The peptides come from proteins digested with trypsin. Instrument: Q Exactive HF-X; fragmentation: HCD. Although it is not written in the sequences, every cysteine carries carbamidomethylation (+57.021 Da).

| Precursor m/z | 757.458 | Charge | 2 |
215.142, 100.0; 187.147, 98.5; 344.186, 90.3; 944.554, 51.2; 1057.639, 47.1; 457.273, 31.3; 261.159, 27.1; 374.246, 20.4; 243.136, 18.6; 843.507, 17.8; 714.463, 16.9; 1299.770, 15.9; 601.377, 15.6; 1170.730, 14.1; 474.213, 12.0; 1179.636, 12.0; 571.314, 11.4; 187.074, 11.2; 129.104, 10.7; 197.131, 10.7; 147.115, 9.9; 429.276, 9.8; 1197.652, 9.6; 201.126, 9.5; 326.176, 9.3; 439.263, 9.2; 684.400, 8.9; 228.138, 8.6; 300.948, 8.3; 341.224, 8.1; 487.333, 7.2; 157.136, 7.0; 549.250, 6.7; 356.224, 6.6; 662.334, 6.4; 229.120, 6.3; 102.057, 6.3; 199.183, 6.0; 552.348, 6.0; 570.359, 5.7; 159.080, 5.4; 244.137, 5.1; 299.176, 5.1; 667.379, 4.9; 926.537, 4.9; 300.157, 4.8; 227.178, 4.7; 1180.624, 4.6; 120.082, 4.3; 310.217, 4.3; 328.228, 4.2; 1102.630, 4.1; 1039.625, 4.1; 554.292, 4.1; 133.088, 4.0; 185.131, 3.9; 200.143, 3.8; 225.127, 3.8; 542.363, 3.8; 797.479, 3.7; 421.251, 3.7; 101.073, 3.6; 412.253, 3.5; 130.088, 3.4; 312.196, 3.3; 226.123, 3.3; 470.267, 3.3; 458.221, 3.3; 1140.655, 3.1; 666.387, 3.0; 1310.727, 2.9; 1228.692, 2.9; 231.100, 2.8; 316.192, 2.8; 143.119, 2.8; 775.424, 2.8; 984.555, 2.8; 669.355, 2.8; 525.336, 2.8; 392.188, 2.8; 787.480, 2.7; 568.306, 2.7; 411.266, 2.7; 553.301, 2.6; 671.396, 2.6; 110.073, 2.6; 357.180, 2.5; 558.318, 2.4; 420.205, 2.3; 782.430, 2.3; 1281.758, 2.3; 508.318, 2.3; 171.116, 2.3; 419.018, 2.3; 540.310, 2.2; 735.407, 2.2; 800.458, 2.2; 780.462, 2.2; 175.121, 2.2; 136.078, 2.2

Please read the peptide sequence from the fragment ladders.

Since the precursor at m/z 757.458 has charge 2+, its neutral mass is 1512.901 Da.

y series from the C-terminal end, starting value H2O + H+ (19.018):
y1 147.115: +128.097 = K
y2 261.159: +114.044 = N
y3 374.246: +113.087 = L/I
y4 487.333: +113.087 = L/I
y5 601.377: +114.044 = N
y6 714.463: +113.086 = L/I
y7 843.507: +129.044 = E
y8 944.554: +101.047 = T
y9 1057.639: +113.085 = L/I
y10 1170.730: +113.091 = L/I
y11 1299.770: +129.040 = E
Last y -> MH+ (whole peptide): 214.14 = possibly L/I + T

b ladder, starting at 1.007 for a proton, read from the N-terminus:
b2 215.142: +214.135 = possibly L/I + T
b3 344.186: +129.044 = E
b4 457.273: +113.087 = L/I
b5 570.359: +113.086 = L/I
b7 800.458: +230.099 = possibly E + T, or M + V

Reading, N- to C-terminus: [214.135]ELLTELNLLNK (unresolved stretches are given as masses). Each L may be isoleucine.

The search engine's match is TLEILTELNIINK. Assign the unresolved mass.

214.135 = TL (calculated 214.132)
Calculated mass 1512.876 Da; observed 1512.901 Da.

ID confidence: almost certain, 99%
Peak labels: Imm-E (102.06); y1-H2O (129.10); y1-NH3 (130.09); y1 (147.12); a2 (187.15); b2-H2O (197.13); int. IL-CO (199.18); int. LN-CO (200.14); b2 (215.14); int. LE-H2O (225.13); int. IL (227.18); int. LN (228.14); int. TE (231.10); int. LE (243.14); y2-NH3 (244.14); y2 (261.16); int. ILT-H2O (310.22); a3 (316.19); b3-H2O (326.18); int. ILT (328.23); int. LNI (341.22); b3 (344.19); int. LEI (356.22); int. ELN (357.18); y3 (374.25); a4 (429.28); b4-H2O (439.26); b4 (457.27); int. ELNI (470.27); y4 (487.33); a5 (542.36); b5-H2O (552.35); b5 (570.36); y5 (601.38); y6 (714.46); b7 (800.46); y7 (843.51); y8-H2O (926.54); y8 (944.55); y9-H2O (1039.63); y9 (1057.64); y10 (1170.73); y11-H2O (1281.76); y11 (1299.77)